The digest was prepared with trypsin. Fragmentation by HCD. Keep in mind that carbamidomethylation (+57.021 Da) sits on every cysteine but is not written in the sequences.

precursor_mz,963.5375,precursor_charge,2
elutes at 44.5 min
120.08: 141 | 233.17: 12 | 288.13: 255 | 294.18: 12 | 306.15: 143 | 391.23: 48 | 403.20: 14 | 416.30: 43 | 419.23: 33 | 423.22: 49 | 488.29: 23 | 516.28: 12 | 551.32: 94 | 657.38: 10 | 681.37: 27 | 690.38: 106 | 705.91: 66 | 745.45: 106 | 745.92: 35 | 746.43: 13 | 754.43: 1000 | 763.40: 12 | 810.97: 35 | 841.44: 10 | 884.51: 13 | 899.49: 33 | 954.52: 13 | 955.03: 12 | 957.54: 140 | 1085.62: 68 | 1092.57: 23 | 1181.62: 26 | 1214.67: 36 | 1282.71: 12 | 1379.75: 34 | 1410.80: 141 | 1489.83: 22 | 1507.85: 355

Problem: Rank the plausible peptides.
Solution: ASFLPPVEKPDLSELRK, secure, 99%

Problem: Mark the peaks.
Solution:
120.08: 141 [immonium F] | 233.17: 12 [unassigned] | 288.13: 255 [b3-H2O] | 294.18: 12 [internal PPV] | 306.15: 143 [b3] | 391.23: 48 [a4] | 403.20: 14 [unassigned] | 416.30: 43 [y3] | 419.23: 33 [b4] | 423.22: 49 [internal PPVE] | 488.29: 23 [a5] | 516.28: 12 [b5] | 551.32: 94 [internal PPVEK] | 657.38: 10 [y11²⁺] | 681.37: 27 [unassigned] | 690.38: 106 [unassigned] | 705.91: 66 [y12²⁺] | 745.45: 106 [y6] | 745.92: 35 [y13-NH3²⁺] | 746.43: 13 [unassigned] | 754.43: 1000 [y13²⁺] | 763.40: 12 [unassigned] | 810.97: 35 [y14²⁺] | 841.44: 10 [b8] | 884.51: 13 [y15²⁺] | 899.49: 33 [unassigned] | 954.52: 13 [precursor-H2O²⁺] | 955.03: 12 [precursor-NH3²⁺] | 957.54: 140 [y8] | 1085.62: 68 [y9] | 1092.57: 23 [unassigned] | 1181.62: 26 [b11] | 1214.67: 36 [y10] | 1282.71: 12 [unassigned] | 1379.75: 34 [unassigned] | 1410.80: 141 [y12] | 1489.83: 22 [y13-H2O] | 1507.85: 355 [y13]

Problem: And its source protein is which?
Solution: Leucine-rich repeat-containing protein 27 (LRRC27, Q9C0I9), residues 229 to 245.

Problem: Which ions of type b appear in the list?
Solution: b3, b4, b5, b8 and b11.